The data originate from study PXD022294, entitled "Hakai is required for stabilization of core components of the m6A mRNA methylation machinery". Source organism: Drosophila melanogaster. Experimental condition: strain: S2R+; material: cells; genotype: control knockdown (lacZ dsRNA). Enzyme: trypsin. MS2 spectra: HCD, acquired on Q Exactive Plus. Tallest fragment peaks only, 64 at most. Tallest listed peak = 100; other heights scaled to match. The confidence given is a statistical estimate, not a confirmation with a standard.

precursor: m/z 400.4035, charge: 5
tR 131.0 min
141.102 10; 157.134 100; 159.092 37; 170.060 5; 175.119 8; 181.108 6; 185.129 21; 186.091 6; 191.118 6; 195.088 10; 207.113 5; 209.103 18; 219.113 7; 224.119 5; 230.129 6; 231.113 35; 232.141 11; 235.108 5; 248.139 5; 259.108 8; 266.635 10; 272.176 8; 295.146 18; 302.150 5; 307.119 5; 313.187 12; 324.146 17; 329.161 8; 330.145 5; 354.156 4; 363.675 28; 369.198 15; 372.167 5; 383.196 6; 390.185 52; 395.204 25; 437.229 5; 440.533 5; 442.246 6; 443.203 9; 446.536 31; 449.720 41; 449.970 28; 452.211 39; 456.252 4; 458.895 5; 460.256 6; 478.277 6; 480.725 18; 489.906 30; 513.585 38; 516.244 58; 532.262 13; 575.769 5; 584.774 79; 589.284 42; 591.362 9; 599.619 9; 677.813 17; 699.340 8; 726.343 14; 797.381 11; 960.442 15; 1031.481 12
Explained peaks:
157.13	a2
584.77	y10++
516.24	y9++
390.19	y10+++
589.28	y5
452.21	y11+++
513.59	y13+++
159.09	Imm-W
489.91	y12+++
363.68	y6++
395.20	y3
185.13	b2
480.73	y8++
295.15	y5++
209.10	int HA
324.15	int WH
677.81	y11++
960.44	y8
726.34	y6
532.26	y4
1031.48	y9
313.19	b3
232.14	y2
797.38	y7
195.09	int HG
266.64	y4++
443.20	int HAYA
175.12	y1
219.11	int FA
460.26	b4
181.11	int HA-CO
442.25	b4-H2O
191.12	int FA-CO
235.11	int AY
437.23	int LWH
372.17	int HAY
207.11	int AY-CO
Call: AIQFALWHAYAHGHYGR 0.99
Monoisotopic mass: 1996.9809 Da; Intensity explained: 74%; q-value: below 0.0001; Source protein: Tripeptidyl-peptidase 2 (TppII, Q9V6K1); Position in protein: 1373-1389; Neutral mass: 1996.981 Da; Order not shown by the fragments: A1-I2